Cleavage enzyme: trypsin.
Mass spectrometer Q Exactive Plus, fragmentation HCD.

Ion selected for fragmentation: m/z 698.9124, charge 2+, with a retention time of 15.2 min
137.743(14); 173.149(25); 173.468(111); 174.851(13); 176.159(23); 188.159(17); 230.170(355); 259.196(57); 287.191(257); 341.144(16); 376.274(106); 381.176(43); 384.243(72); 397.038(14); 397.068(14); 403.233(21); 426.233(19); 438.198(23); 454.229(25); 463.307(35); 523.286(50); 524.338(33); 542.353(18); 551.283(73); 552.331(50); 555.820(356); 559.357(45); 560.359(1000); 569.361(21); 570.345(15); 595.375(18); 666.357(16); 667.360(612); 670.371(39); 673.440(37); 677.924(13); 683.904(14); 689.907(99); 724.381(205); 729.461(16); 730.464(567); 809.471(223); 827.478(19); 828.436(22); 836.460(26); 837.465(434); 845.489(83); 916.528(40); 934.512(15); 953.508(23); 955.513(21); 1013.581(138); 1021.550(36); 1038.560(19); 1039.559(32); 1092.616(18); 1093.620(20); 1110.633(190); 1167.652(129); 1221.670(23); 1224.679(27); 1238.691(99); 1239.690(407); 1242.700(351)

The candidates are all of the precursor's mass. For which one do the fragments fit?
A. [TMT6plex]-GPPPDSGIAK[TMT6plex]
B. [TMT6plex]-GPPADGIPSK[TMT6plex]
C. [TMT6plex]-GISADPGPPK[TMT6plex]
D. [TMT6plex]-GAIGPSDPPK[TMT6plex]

B
For the b and y ions, the match counts are 8 for A, 18 for B, 5 for C and 5 for D.

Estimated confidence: very high, 99%
Peak assignments:
230.17  intact tag
259.20  a1
287.19  b1
341.14  int(PADG)
376.27  y1
381.18  int(PPAD)
384.24  b2
438.20  int(PPADG)
454.23  int(PADGI)
463.31  y2
524.34  a4
542.35  y3-H2O
551.28  int(PPADGI)
552.33  b4
555.82  y9++
560.36  y3
667.36  b5
673.44  y4
689.91  precursor-H2O++
724.38  b6
730.46  y5
809.47  a7
827.48  y6-H2O
837.47  b7
845.49  y6
916.53  y7
934.51  b8
1013.58  y8
1021.55  b9
1092.62  y9-H2O
1093.62  y9-H2O isotope
1110.63  y9